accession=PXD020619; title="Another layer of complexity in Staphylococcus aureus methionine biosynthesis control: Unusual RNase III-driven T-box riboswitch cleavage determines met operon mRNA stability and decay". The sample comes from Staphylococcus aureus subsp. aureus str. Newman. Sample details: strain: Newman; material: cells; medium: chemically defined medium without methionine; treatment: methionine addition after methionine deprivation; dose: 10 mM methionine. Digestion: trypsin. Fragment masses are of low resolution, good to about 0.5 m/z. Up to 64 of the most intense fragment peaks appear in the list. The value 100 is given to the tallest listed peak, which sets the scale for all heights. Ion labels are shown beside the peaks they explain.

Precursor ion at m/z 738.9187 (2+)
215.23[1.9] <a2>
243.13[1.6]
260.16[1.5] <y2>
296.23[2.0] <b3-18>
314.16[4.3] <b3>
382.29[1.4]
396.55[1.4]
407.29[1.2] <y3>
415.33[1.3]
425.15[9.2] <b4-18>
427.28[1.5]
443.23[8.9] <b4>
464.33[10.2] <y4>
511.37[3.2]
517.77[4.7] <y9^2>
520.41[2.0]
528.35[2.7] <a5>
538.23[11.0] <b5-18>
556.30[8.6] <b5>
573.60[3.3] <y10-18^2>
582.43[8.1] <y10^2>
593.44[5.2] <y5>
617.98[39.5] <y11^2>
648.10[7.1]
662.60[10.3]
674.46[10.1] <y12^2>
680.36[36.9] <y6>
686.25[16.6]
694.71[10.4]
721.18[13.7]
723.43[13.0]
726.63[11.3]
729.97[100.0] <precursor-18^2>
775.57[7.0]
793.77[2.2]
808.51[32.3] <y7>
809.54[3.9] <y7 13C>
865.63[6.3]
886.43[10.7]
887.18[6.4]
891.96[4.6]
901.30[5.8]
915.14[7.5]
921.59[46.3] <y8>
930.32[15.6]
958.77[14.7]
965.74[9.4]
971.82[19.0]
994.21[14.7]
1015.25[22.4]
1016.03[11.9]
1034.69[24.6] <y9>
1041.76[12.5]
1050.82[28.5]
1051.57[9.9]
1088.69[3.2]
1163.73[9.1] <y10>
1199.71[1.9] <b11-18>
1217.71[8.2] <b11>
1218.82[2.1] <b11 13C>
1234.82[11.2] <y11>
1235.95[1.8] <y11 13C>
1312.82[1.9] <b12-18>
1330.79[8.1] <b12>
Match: EIAEILKSEGFIK, almost certain, 99%
Modifications: none; Formula: C68H113N15O21; Matched intensity: 58%; Bonds covered: 12 of 12; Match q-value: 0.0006; From protein: Small ribosomal subunit protein uS8 (rpsH, A6QJ78); Species: Staphylococcus aureus; Neutral mass: 1475.823 Da